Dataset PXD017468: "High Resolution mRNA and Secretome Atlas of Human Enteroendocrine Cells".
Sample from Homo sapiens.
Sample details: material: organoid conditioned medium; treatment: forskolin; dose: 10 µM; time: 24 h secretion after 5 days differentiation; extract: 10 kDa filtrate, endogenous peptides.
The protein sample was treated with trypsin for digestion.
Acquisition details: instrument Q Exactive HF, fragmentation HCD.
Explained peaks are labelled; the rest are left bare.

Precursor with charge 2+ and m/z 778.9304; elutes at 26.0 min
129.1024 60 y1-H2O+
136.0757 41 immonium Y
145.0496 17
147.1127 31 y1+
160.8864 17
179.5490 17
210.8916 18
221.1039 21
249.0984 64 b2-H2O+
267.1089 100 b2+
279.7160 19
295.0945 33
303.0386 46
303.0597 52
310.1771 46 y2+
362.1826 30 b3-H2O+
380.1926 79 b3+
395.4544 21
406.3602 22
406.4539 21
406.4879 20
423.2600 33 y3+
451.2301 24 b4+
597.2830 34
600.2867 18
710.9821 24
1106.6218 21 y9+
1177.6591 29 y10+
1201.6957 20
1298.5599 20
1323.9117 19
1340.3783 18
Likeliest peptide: EHLAKQDAQILYK 99%
Mass error: +6.7 ppm
Cleavages seen: 6 of 12
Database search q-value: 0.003
Source protein: Annexin A3 (ANXA3, P12429)
Residues: 172-184
Measured neutral mass: 1555.846 Da
Cleavage: one end was not made by the enzyme
Order taken from the database: E1-H2, K5-I10